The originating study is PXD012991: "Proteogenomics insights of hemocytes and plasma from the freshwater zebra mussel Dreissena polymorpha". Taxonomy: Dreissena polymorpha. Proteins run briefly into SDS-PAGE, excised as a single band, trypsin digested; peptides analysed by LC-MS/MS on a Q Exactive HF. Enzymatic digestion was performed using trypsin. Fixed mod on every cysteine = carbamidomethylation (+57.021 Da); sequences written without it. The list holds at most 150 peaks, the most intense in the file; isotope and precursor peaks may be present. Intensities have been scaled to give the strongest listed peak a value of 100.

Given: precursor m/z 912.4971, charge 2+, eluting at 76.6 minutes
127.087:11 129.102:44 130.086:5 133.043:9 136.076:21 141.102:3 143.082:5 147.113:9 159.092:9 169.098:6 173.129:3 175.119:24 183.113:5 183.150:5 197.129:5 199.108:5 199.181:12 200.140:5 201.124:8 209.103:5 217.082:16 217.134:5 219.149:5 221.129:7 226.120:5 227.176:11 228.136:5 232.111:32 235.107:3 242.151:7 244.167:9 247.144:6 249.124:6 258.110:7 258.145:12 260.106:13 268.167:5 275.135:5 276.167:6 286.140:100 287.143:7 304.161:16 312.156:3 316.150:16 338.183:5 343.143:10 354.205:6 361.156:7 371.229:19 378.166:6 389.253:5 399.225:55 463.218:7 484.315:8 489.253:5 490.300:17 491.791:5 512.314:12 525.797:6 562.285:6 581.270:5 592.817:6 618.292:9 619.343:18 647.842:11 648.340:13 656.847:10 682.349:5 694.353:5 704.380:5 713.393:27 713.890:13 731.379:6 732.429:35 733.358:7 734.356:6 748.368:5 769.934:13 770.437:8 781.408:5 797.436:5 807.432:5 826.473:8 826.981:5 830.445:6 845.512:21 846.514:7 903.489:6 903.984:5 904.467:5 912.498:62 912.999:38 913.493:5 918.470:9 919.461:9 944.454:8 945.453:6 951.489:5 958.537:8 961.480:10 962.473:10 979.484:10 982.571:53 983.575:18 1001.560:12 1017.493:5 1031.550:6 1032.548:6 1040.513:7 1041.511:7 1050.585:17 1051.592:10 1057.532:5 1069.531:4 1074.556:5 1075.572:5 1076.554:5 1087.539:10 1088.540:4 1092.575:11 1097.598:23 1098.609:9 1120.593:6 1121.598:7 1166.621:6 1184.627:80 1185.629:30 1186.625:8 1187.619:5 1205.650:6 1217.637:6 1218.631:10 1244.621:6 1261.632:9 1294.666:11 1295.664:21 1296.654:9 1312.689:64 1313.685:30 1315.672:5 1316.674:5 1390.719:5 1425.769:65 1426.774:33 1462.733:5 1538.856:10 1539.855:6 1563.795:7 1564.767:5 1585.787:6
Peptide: GDIILQSDHIIETLTR
Certainty: near certain
Modified residues: none
Formula: C79H134N22O27
Theoretical neutral mass: 1822.9789 Da
Intensity explained: 62%
Backbone bonds with an ion: 14 of 15
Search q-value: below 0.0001
Protein: Uncharacterized protein (DPMN_013757, A0A9D4S3Y4)
Location: 633-648
Residues whose order the peaks leave open: G1-D2
Peak labels:
m/z 286.14: b3
m/z 1184.63: y10
m/z 1425.77: y12
m/z 1312.69: y11
m/z 912.50: precursor++
m/z 399.23: b4
m/z 982.57: y8
m/z 913.00: precursor++ 13C
m/z 732.43: y6
m/z 1426.77: y12 13C
m/z 1185.63: y10 13C
m/z 1313.69: y11 13C
m/z 713.39: y12++
m/z 175.12: y1
m/z 1097.60: y9
m/z 845.51: y7
m/z 1295.66: y11-NH3
m/z 371.23: a4
m/z 983.58: y8 13C
m/z 619.34: y5
m/z 490.30: y4
m/z 769.93: y13++
m/z 713.89: y12++ 13C
m/z 648.34: y11-NH3++
m/z 199.18: internal II-CO
m/z 512.31: b5
m/z 258.15: a3
m/z 1092.58: b10
m/z 227.18: internal II
m/z 647.84: y11-H2O++
m/z 1294.67: y11-H2O
m/z 1538.86: y13
m/z 979.48: b9
m/z 656.85: y11++
m/z 961.48: b9-H2O
m/z 1098.61: y9 13C
m/z 484.32: a5
m/z 1186.63: y10 13C2
m/z 826.47: y14++
m/z 770.44: y13++ 13C
m/z 242.15: internal LQ
m/z 846.51: y7 13C
m/z 287.14: b3 13C
m/z 1539.86: y13 13C
m/z 903.49: precursor-H2O++
m/z 592.82: y10++
m/z 1166.62: y10-H2O
m/z 1205.65: b11
m/z 276.17: y2
m/z 1187.62: y10 13C3
m/z 951.49: a9
m/z 1316.67: b12-H2O
m/z 903.98: precursor-H2O++ 13C
m/z 704.38: y12-H2O++
m/z 389.25: y3
m/z 913.49: precursor++ 13C2
m/z 1074.56: b10-H2O
m/z 491.79: y8++
m/z 826.98: y14++ 13C
Probably mixed in: CVTFEVEQVIEMNPK [z=2] - y1 147.11, y2 244.17, b2 260.11, b3 361.16, y4 489.25, y5 618.29, y6 731.38, y7 830.45, y12 1462.73